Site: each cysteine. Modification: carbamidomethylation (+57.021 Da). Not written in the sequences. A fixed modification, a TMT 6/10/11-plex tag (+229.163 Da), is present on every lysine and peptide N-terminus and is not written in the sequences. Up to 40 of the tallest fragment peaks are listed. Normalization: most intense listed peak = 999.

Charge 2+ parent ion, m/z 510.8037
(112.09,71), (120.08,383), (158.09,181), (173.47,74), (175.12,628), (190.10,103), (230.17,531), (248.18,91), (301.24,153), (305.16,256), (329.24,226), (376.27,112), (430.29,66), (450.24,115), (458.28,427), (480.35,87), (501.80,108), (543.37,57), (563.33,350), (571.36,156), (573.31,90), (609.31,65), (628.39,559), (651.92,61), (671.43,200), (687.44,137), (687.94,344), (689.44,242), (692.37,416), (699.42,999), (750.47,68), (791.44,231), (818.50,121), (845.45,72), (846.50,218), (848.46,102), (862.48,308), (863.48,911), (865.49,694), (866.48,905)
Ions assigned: 175.12 = y1; 450.24 = y4; 563.33 = y5; 692.37 = y6; 329.24 = b1; 458.28 = b2; 571.36 = b3; 628.39 = b4; 699.42 = b5; 846.50 = b6; 158.09 = y1-NH3; 305.16 = y2-NH3; 301.24 = a1; 430.29 = a2; 543.37 = a3; 671.43 = a5; 818.50 = a6; 501.80 = p-H2O++; 112.09 = imm(R-NH3); 120.08 = imm(F); 230.17 = cleaved tag
First choice: VEIGAFR, 99%
PTMs: only the fixed ones; Chemical formula: C44[13C]4H78N11[15N]O12; Monoisotopic mass: 1019.5967 Da; Matched intensity: 57%; Species: Chaetomium thermophilum; Observed mass: 1019.593 Da

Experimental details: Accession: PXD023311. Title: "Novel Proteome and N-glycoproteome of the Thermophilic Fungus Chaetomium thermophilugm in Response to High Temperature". Material from Thermochaetoides thermophila was analysed. Sample conditions: strain: CGMCC 3.17990; material: mycelium; medium: CCM medium; time: 3 days growth; temperature: 30, 50 and 55 °C mixed in one TMT set; fraction: 11. Cleavage enzyme: trypsin. The mass spectrometer used was Q Exactive Plus, with HCD as the fragmentation method.